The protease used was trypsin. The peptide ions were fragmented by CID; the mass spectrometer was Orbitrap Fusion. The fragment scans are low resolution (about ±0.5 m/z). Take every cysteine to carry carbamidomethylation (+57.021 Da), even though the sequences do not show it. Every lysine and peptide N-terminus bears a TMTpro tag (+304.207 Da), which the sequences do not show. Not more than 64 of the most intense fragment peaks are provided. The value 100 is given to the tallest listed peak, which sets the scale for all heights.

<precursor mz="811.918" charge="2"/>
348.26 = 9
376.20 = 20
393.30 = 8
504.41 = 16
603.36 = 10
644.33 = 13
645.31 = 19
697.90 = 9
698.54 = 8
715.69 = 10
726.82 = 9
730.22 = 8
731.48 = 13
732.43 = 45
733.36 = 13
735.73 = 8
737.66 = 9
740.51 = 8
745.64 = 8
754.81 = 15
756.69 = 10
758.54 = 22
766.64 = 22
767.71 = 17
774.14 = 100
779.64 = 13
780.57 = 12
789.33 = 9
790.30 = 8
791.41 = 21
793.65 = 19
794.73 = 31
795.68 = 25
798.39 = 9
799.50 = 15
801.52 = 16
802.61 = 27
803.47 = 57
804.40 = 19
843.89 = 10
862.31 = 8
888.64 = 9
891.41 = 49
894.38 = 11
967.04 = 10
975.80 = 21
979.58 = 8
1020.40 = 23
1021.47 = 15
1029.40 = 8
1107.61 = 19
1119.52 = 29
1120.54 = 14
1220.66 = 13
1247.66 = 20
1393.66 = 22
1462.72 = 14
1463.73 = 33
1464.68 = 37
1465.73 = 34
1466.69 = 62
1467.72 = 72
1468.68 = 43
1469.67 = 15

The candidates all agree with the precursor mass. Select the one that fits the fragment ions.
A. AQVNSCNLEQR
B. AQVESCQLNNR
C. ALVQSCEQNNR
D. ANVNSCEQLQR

AQVESCQLNNR, listed as B.

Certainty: firm
Peak identities:
y5: 644.33
y6: 804.40
y7: 891.41
y8: 1020.40
y9: 1119.52
y10: 1247.66
b1: 376.20
b2: 504.41
b3: 603.36
b4: 732.43
b6: 979.58
b7: 1107.61
b8: 1220.66
b5-H2O: 801.52
a1: 348.26
a5: 791.41
b4 isotope: 733.36
y8 isotope: 1021.47
y9 isotope: 1120.54